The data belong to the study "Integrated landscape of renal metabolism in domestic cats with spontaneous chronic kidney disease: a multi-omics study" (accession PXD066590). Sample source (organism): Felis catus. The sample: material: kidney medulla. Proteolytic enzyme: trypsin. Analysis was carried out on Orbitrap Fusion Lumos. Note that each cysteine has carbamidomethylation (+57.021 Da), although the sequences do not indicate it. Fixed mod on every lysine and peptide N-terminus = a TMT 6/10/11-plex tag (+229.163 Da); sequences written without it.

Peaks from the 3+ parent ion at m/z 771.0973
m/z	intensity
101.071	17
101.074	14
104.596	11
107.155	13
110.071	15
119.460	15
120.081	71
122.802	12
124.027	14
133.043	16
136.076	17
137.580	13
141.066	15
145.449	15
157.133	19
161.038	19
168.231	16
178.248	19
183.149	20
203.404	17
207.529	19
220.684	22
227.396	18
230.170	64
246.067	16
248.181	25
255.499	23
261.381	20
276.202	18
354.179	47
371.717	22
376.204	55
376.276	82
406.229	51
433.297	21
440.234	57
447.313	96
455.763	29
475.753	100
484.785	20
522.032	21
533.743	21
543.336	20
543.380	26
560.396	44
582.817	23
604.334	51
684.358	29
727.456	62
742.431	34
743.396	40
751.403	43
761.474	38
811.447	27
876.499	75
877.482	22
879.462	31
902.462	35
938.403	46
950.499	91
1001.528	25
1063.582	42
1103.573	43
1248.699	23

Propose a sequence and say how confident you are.
M[+15.9949]NLFQAITSALDNSLAK (prob. 99%)

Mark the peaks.
immonium Q (101.071) | immonium F (120.081) | tag ion (230.170) | y1 (376.276) | y2 (447.313) | y3 (560.396) | b3 (604.334) | b4 (751.403) | y5 (761.474) | y6 (876.499) | b5 (879.462) | b6 (950.499) | b7 (1063.582) | y10 (1248.699)

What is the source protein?
3-methyl-2-oxobutanoate dehydrogenase (2-methylpropanoyl-transferring) (BCKDHB, A0ABI7XGS7), residues 107 to 123.

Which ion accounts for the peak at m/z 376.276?
The peak at m/z 376.276 is y1: the last residue (K), charge 1+.